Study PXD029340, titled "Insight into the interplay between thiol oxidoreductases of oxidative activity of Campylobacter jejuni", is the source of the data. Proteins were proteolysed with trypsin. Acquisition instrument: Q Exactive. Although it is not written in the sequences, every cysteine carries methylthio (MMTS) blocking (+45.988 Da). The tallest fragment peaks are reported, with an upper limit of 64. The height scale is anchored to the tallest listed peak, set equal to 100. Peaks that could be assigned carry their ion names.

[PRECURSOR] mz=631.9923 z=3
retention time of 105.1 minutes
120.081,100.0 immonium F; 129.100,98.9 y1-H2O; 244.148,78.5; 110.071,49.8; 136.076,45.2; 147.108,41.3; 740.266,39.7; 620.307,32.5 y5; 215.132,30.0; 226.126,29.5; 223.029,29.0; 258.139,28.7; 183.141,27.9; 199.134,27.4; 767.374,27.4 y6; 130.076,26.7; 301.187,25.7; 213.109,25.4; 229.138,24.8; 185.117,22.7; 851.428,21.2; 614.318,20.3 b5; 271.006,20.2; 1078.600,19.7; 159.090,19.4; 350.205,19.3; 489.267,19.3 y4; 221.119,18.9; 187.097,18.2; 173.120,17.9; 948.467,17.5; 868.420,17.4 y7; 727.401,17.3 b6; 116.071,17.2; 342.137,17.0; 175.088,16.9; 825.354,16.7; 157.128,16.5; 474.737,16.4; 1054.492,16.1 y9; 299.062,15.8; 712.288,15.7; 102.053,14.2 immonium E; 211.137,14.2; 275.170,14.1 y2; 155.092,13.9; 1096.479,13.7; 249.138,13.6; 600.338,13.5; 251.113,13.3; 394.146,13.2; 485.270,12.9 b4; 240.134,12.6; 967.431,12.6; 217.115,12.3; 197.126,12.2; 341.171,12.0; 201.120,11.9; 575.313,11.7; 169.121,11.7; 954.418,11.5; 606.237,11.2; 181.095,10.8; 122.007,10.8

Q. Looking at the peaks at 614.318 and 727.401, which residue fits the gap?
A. Observed difference: 113.083. Matching residue: leucine or isoleucine (L/I). Residue mass: 113.084.

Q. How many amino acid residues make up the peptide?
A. Residue count: 16.

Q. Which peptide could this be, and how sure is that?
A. LEKNEILDATFMDVQK
Match probability: 99%
Probable co-eluting peptide: CCAADDKEACFAVEGPK (3+, m/z 632.24): 301.187 (y3) | 600.338 (y6) | 967.431 (y9) | 1096.479 (y10)